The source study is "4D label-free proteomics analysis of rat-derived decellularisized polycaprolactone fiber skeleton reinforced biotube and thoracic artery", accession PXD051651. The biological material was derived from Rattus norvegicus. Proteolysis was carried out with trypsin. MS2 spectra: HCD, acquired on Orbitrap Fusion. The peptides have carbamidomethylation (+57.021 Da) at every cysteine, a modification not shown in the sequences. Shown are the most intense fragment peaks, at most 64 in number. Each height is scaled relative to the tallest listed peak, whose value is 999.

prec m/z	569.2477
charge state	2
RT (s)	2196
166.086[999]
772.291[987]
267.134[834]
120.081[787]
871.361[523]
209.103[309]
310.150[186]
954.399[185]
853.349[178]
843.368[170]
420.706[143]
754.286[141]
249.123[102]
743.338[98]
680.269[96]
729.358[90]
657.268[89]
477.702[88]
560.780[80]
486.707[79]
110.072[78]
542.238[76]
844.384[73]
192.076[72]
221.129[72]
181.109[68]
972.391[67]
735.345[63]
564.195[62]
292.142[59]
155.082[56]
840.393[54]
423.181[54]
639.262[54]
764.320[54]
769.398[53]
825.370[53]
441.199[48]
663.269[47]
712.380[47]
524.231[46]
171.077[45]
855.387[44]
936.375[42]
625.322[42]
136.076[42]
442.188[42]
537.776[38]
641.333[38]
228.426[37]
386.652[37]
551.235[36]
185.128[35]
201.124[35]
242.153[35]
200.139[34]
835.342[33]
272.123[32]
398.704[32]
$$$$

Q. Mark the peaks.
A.
| m/z | ion |
|---|---|
| 166.09 | y1 |
| 772.29 | b7 |
| 267.13 | y2 |
| 120.08 | F immonium |
| 871.36 | b8 |
| 209.10 | b2 |
| 310.15 | b3 |
| 954.40 | b9-H2O |
| 853.35 | b8-H2O |
| 843.37 | a8 |
| 754.29 | b7-H2O |
| 249.12 | y2-H2O |
| 657.27 | b6 |
| 477.70 | b9-H2O(2+) |
| 486.71 | b9(2+) |
| 110.07 | H immonium |
| 542.24 | b5 |
| 181.11 | a2 |
| 292.14 | b3-H2O |
| 423.18 | b4-H2O |
| 524.23 | b5-H2O |
| 386.65 | b7(2+) |
| 201.12 | internal-VT |

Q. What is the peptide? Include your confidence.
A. AHTMTDDVTF
Probability: 99%

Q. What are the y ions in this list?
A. y1 and y2.

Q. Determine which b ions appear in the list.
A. b2, b3, b5, b6, b7, b8 and b9.

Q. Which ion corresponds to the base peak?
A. At m/z 166.086: y1, corresponding to the last residue (F), charge 1+.

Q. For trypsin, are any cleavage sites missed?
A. None present.